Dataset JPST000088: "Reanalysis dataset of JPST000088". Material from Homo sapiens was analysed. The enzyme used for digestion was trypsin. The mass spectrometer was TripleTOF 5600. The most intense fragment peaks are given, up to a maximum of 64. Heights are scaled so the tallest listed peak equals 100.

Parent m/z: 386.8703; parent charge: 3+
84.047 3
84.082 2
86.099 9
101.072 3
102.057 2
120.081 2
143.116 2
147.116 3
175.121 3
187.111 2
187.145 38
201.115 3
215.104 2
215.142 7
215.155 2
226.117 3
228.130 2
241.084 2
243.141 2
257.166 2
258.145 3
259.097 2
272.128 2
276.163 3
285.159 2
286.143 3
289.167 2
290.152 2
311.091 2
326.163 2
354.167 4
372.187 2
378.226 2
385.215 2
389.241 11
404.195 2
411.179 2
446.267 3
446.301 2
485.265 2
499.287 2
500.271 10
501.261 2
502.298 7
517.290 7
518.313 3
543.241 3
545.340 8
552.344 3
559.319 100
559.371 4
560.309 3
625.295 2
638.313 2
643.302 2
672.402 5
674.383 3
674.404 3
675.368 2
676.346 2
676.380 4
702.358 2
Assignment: EEIGNVQLEK
How sure: probable, 90%
Competing matches: n/a
Modifications: none
Molecular formula: C49H83N13O19
Calculated mass: 1157.5928 Da
Mass error: -3.2 ppm
Cleavages seen: 4 of 9
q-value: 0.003
Protein match: Kinectin (KTN1, Q86UP2)
Residues: 843-852
Taxon: Homo sapiens
Measured neutral mass: 1157.589 Da
Matched peaks:
y3	389.241
y4	517.290
b2	259.097
b5	543.241
y2-H2O	258.145
y4-H2O	499.287
y4-NH3	500.271
y7-H2O++	385.215
b2-H2O	241.084
b3-H2O	354.167
b6-NH3	625.295
Imm-K-NH3	84.082
Imm-L/I	86.099
Imm-Q	101.072